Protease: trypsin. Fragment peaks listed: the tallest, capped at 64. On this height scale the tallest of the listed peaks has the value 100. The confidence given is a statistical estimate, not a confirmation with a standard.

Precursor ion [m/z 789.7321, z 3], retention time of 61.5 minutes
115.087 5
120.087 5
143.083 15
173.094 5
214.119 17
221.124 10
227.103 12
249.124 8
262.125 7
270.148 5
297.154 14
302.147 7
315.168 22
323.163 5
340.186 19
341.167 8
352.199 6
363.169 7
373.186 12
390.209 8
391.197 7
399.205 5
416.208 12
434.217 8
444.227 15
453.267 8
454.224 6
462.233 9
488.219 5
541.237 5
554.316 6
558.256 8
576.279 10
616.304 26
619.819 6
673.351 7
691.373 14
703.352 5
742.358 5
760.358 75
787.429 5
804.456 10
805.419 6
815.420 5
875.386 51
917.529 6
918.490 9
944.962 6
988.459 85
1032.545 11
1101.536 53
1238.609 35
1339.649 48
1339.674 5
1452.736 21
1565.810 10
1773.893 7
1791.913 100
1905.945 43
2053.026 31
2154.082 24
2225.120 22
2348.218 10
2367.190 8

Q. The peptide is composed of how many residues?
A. A total of 22 residues.

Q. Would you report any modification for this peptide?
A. None to report.

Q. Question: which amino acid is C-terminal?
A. Residue: arginine (R).

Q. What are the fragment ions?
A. y3+ +NTR = 390.209, y5+ +PE = 616.304, y6+ +S = 703.352, y7+ +G = 760.358, y8+ +D = 875.386, y9+ +L = 988.459, y10+ +I = 1101.536, y11+ +H = 1238.609, y11++ = 619.819, y12+ +T = 1339.649, y13+ +I = 1452.736, y14+ +L = 1565.810, y16+ +PE = 1791.913, y17+ +N = 1905.945, y18+ +F = 2053.026, y19+ +T = 2154.082, y20+ +A = 2225.120, b2+ +AA = 143.083, b3+ +A = 214.119, b4+ +T = 315.168, b5+ +F = 462.233, b6+ +N = 576.279, y3-NH3+ = 373.186, y7-H2O+ = 742.358, y16-H2O+ = 1773.893, y17-NH3++ = 944.962, b4-H2O+ = 297.154, b5-H2O+ = 444.227, b6-H2O+ = 558.256, a2+ = 115.087, precursor+ = 2367.190, internal AT = 173.094, internal TF-CO = 221.124, internal PE = 227.103, internal TF = 249.124, internal PEL = 340.186, internal ITH = 352.199, internal TFN = 363.169, internal AATF = 391.197, internal PELI = 453.267, internal NPEL = 454.224, internal FNPE = 488.219, internal PELIT = 554.316, internal PELITH = 691.373

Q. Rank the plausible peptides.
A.
* AAATFNPELITHILDGSPENTR [secure, 99%]